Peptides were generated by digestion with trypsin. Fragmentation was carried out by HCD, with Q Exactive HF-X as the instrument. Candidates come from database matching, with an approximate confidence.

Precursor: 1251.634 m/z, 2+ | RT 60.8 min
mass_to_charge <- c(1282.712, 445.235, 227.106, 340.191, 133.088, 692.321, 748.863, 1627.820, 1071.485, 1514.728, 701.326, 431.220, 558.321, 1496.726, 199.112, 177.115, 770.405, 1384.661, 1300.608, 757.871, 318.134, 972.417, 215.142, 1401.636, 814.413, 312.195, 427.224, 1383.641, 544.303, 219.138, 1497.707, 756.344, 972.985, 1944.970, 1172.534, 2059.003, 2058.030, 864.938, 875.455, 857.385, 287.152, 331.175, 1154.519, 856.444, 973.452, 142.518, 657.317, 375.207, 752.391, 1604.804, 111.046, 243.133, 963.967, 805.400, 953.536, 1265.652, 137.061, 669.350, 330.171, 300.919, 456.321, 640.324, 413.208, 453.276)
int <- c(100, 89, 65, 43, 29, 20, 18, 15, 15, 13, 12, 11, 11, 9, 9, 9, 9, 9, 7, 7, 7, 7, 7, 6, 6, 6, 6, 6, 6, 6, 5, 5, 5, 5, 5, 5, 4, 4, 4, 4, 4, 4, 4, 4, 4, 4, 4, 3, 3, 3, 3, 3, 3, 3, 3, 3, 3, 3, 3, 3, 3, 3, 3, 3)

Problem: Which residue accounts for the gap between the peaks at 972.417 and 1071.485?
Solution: The gap comes to 99.068. The residue that fits is valine (V), residue mass 99.068.

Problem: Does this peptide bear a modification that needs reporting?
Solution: None to report.

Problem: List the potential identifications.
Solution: INEDHFTDVTQTIITTDLPEIS
Match confidence: 0.99

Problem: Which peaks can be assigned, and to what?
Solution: PE-CO internal = 199.112; TI internal = 215.142; y2+ = 219.138; PE internal = 227.106; TTD internal = 318.134; y3-H2O+ = 330.171; LPE internal = 340.191; y4-H2O+ = 427.224; ITTD internal = 431.220; y4+ = 445.235; LPEI internal = 453.276; y5+ = 558.321; b12-H2O++ = 692.321; b12++ = 701.326; b13-H2O++ = 748.863; b6+ = 756.344; b13++ = 757.871; b14-H2O++ = 805.400; b14++ = 814.413; b7+ = 857.385; b15++ = 864.938; y8+ = 875.455; b17-H2O++ = 963.967; b8+ = 972.417; b17++ = 972.985; b9+ = 1071.485; b10-H2O+ = 1154.519; b10+ = 1172.534; b11+ = 1300.608; b12-H2O+ = 1383.641; b12+ = 1401.636; b13-H2O+ = 1496.726; b13-NH3+ = 1497.707; b13+ = 1514.728; b14+ = 1627.820; b18+ = 2058.030

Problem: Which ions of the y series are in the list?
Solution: y2, y4, y5 and y8.